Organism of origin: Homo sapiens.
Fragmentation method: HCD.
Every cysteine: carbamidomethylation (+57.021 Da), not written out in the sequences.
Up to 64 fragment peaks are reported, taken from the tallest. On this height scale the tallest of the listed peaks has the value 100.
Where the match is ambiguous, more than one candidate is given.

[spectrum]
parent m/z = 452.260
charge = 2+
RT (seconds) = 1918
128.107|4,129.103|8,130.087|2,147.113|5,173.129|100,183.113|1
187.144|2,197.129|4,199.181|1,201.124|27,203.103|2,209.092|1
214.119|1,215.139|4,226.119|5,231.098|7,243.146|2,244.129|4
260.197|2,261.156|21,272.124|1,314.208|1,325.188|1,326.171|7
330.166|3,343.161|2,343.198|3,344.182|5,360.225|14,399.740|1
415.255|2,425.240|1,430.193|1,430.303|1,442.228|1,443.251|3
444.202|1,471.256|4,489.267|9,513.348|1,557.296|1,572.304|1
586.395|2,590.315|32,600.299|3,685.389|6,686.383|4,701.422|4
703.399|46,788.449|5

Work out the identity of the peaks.
  173.129 a2
  703.399 y6
  590.315 y5
  201.124 b2
  261.156 y2
  360.225 y3
  489.267 y4
  129.103 y1-H2O
  326.171 LTE-H2O internal
  231.098 TE internal
  685.389 y6-H2O
  344.182 LTE internal
  147.113 y1
  244.129 y2-NH3
  215.139 LT internal
  197.129 LT-H2O internal
  471.256 y4-H2O
  330.166 TEV internal
  343.198 y3-NH3
  443.251 precursor-H2O 2+
  415.255 b4
  343.161 EVN internal
  243.146 y2-H2O
  187.144 LT-CO internal
  130.087 y1-NH3
  203.103 TE-CO internal
  314.208 b3
  572.304 y5-H2O
  183.113 b2-H2O
  214.119 VN internal
  399.740 y7-H2O 2+

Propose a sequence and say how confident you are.
SLLTEVNK
How sure: 99%

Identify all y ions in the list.
y1, y2, y3, y4, y5 and y6.

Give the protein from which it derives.
Serpin B9 (SERPINB9, P50453), residues 72 to 79 (not unique: other genes encoding it, 1).

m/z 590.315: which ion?
m/z: 590.315 | Ion: y5 | Description: the last 5 residues (TEVNK), charge 1+